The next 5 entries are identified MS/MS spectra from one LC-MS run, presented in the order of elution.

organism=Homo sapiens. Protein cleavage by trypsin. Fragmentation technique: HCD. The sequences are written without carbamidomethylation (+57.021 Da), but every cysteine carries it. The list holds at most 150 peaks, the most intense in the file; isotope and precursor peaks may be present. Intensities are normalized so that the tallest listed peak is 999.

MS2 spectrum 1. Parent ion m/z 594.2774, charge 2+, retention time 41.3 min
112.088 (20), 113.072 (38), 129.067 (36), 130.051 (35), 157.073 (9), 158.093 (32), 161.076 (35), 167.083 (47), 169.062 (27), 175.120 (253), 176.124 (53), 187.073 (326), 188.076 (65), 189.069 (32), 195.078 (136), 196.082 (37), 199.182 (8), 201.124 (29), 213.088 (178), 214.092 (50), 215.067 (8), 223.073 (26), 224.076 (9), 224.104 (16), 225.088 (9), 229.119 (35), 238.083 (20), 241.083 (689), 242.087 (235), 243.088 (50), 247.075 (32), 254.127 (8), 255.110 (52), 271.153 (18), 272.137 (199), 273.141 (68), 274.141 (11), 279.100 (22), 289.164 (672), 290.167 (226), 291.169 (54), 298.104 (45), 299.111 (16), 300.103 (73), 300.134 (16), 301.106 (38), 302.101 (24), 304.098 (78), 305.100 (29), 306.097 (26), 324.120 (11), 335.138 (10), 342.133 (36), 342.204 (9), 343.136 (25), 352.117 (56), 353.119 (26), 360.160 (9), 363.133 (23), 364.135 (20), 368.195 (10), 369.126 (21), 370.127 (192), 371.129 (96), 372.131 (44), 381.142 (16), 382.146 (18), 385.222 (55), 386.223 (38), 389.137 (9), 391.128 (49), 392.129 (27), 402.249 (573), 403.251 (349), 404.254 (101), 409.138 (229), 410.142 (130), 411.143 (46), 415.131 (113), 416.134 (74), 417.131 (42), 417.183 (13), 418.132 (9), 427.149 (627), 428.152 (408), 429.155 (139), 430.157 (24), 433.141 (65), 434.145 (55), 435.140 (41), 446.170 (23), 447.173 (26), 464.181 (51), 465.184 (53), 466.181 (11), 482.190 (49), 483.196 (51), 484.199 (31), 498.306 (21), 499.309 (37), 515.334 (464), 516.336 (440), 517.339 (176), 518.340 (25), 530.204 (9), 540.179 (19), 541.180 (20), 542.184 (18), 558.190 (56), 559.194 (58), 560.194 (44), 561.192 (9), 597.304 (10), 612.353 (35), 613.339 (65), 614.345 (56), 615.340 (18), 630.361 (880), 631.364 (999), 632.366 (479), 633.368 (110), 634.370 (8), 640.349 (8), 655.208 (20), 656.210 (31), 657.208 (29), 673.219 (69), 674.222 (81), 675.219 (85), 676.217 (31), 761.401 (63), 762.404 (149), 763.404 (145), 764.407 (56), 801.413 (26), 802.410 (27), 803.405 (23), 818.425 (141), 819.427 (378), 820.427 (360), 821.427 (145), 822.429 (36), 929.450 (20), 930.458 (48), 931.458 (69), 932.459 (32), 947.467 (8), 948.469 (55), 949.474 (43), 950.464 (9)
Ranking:
- (pyro)-QEEGMDLINR: very high, 99%
Chemical formula: C48H78N14O19S
Organism: Homo sapiens
Peak annotations:
- R-NH3 immonium, 112.088
- y1-NH3, 158.093
- internal GM-CO, 161.076
- internal EG-H2O, 169.062
- y1, 175.120
- y1 isotope, 176.124
- internal EG, 187.073
- internal EG isotope, 188.076
- internal GM, 189.069
- internal DL-CO, 201.124
- a2, 213.088
- a2 isotope, 214.092
- b2-H2O, 223.073
- b2-H2O isotope, 224.076
- internal DL, 229.119
- b2, 241.083
- b2 isotope, 242.087
- b2 2nd isotope, 243.088
- internal MD, 247.075
- y2-H2O, 271.153
- y2-NH3, 272.137
- y2-NH3 isotope, 273.141
- y2-NH3 2nd isotope, 274.141
- y2, 289.164
- y2 isotope, 290.167
- y2 2nd isotope, 291.169
- internal GMD, 304.098
- internal GMD isotope, 305.100
- a3, 342.133
- internal DLI, 342.204
- b3-H2O, 352.117
- b3-H2O isotope, 353.119
- internal MDL, 360.160
- b3, 370.127
- b3 isotope, 371.129
- b3 2nd isotope, 372.131
- y3-NH3, 385.222
- y3, 402.249
- b4-H2O, 409.138
- b4-H2O isotope, 410.142
- b4-H2O 2nd isotope, 411.143
- internal GMDL, 417.183
- b4, 427.149
- internal EGMD, 433.141
- y4-NH3, 498.306
- y4, 515.334
- b5-H2O, 540.179
- b5, 558.190
- y5-H2O, 612.353
- y5-NH3, 613.339
- y5, 630.361
- b6-H2O, 655.208
- b6, 673.219
- y6, 761.401
- y7, 818.425
- y8-H2O, 929.450
- y8, 947.467

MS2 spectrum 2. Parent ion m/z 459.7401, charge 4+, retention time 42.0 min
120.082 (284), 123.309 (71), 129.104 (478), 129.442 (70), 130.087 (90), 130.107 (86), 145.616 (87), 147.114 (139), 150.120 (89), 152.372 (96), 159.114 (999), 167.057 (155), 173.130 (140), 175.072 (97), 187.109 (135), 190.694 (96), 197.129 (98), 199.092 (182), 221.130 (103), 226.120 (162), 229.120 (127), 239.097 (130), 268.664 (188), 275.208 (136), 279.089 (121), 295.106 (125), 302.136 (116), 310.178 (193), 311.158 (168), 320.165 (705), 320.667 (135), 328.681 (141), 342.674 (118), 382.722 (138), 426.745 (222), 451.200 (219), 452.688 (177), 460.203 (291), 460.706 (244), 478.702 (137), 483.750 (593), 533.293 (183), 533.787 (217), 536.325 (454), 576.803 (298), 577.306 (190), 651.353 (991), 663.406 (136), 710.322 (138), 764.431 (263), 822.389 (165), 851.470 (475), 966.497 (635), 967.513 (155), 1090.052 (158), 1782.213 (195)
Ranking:
- (ac)-RKDEISVDSLDFNKK: high, 90%
Chemical formula: C79H130N22O28
Organism: Homo sapiens
Peak annotations:
- F immonium, 120.082
- y1-H2O, 129.104
- y1-NH3, 130.087
- y1-H2O isotope, 130.107
- y1, 147.114
- internal SV-CO, 159.114
- internal SV, 187.109
- internal LD, 229.120
- y4^2+, 268.664
- y2, 275.208
- internal SVD, 302.136
- y6^2+, 382.722
- y8^2+, 483.750
- y9^2+, 533.293
- y4, 536.325
- y10^2+, 576.803
- y10^2+ isotope, 577.306
- y5, 651.353
- y6, 764.431
- y7, 851.470
- y8, 966.497

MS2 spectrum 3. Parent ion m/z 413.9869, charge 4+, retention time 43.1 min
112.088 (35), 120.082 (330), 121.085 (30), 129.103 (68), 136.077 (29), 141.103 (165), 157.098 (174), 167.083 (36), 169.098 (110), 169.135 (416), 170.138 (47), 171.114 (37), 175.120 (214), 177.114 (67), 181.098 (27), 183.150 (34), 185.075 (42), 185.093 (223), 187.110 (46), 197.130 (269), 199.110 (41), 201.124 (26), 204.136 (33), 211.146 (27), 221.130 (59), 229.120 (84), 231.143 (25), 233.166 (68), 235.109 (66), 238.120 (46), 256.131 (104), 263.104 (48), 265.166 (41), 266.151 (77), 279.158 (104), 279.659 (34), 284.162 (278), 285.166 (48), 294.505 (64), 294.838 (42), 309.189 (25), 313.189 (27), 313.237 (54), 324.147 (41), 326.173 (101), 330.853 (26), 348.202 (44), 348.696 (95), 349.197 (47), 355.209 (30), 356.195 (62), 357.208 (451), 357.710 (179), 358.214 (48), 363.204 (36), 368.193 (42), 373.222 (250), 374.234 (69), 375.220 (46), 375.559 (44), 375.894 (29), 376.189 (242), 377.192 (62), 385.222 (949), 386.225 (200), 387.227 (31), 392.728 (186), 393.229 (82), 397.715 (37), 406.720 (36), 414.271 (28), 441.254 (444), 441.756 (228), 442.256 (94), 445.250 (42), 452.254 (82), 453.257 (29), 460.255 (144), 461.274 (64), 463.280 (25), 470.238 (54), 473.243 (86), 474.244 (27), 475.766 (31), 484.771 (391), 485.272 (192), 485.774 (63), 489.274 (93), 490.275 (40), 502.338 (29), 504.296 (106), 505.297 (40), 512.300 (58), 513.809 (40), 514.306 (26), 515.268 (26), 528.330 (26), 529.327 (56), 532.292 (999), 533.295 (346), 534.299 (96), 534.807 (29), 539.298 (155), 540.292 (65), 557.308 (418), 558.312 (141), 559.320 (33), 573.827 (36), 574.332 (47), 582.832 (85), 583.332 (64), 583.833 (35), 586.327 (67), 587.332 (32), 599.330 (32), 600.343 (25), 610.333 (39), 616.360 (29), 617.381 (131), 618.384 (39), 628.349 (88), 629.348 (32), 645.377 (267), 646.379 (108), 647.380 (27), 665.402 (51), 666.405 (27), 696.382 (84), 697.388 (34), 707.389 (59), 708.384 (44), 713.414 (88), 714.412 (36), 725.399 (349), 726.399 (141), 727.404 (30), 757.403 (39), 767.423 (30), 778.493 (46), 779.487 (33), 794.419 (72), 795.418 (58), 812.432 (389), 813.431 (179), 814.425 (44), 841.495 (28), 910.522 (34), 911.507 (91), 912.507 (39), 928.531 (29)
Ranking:
- RIDFIPVSPAPSPTR: very high, 99%
Chemical formula: C75H121N21O21
Organism: Homo sapiens
Peak annotations:
- R-NH3 immonium, 112.088
- F immonium, 120.082
- F immonium isotope, 121.085
- internal PA-CO, 141.103
- internal SP-CO, 157.098
- internal SP-H2O, 167.083
- internal PA, 169.098
- internal PV-CO, 169.135
- internal PV-CO isotope, 170.138
- internal PT-CO, 171.114
- y1, 175.120
- internal PT-H2O, 181.098
- internal IP-CO, 183.150
- internal SP, 185.093
- internal VS, 187.110
- internal PV, 197.130
- internal PT, 199.110
- internal ID-CO, 201.124
- internal IP, 211.146
- internal ID, 229.120
- internal DF-CO, 235.109
- internal SPA-H2O, 238.120
- internal SPA, 256.131
- internal DF, 263.104
- internal PAP, 266.151
- y5^2+, 279.158
- y5^2+ isotope, 279.659
- internal PVS, 284.162
- internal PVS isotope, 285.166
- y3-H2O, 355.209
- y3-NH3, 356.195
- internal FIP, 358.214
- y7^2+, 363.204
- b3-NH3, 368.193
- y3, 373.222
- internal IDF, 376.189
- internal IDF isotope, 377.192
- b3, 385.222
- b3 isotope, 386.225
- b3 2nd isotope, 387.227
- y8-H2O^2+, 397.715
- y8^2+, 406.720
- internal PVSPA, 452.254
- internal PVSPA isotope, 453.257
- y4, 460.255
- internal DFIP, 473.243
- internal DFIP isotope, 474.244
- internal IDFI, 489.274
- internal IDFI isotope, 490.275
- b9-H2O^2+, 504.296
- b4-NH3, 515.268
- b4, 532.292
- b4 isotope, 533.295
- b4 2nd isotope, 534.299
- y5-H2O, 539.298
- y5, 557.308
- y5 isotope, 558.312
- y5 2nd isotope, 559.320
- y6-H2O, 610.333
- a5, 617.381
- a5 isotope, 618.384
- y6, 628.349
- y6 isotope, 629.348
- b5, 645.377
- b5 isotope, 646.379
- b5 2nd isotope, 647.380
- y7-H2O, 707.389
- y7, 725.399
- y7 isotope, 726.399
- y7 2nd isotope, 727.404
- y8-H2O, 794.419
- y8-H2O isotope, 795.418
- y8, 812.432
- y8 isotope, 813.431
- b7, 841.495
- b8-H2O, 910.522
- y9, 911.507
- y9 isotope, 912.507
- b8, 928.531

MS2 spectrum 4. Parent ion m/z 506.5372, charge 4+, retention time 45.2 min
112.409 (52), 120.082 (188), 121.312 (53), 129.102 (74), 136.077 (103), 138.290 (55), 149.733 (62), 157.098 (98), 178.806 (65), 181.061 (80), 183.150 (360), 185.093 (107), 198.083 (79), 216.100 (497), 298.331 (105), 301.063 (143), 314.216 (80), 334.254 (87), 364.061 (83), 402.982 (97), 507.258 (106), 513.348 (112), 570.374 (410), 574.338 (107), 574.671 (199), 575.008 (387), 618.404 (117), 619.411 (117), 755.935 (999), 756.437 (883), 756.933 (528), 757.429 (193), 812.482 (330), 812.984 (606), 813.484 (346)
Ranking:
- SQSPIN(deam)CIRPSVLGPLKR: high, 90%
Chemical formula: C87H151N27O26S
Organism: Homo sapiens
Peak annotations:
- internal SP-CO, 157.098
- internal SP, 185.093
- b2, 216.100
- y4, 513.348
- y5, 570.374
- y15^3+, 574.338
- y15^3+ isotope, 574.671
- y15^3+ 2nd isotope, 575.008
- y11^2+, 618.404
- y13^2+, 755.935
- y13^2+ isotope, 756.437
- y13^2+ 2nd isotope, 756.933
- y13^2+ 3rd isotope, 757.429
- y14^2+, 812.482
- y14^2+ isotope, 812.984
- y14^2+ 2nd isotope, 813.484

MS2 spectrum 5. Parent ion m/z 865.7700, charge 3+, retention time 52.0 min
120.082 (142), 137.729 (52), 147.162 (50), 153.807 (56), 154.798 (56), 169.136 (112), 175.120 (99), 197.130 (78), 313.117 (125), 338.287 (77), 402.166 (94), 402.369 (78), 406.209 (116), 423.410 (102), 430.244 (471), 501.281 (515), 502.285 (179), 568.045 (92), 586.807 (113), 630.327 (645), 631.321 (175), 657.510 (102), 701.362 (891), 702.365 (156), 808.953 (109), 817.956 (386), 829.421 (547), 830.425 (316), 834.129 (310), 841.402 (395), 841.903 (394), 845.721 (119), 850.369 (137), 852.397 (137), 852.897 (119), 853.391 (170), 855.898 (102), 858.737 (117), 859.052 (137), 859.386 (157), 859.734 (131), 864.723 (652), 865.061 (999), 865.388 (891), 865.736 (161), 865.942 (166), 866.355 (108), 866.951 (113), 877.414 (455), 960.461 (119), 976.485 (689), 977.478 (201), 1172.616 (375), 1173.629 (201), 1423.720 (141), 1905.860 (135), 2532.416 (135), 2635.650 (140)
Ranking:
- (carb)-SNSAPLIHGLSDTSPVFQAEAPSAR: high, 90%
Chemical formula: C111H175N33O39
Organism: Homo sapiens
Peak annotations:
- F immonium, 120.082
- internal PV-CO, 169.136
- y1, 175.120
- internal PV, 197.130
- y8-H2O^2+, 406.209
- y4, 430.244
- y5, 501.281
- y5 isotope, 502.285
- y11^2+, 586.807
- y6, 630.327
- y7, 701.362
- y7 isotope, 702.365
- y8, 829.421
- y8 isotope, 830.425
- y9, 976.485
- y11, 1172.616
- y11 isotope, 1173.629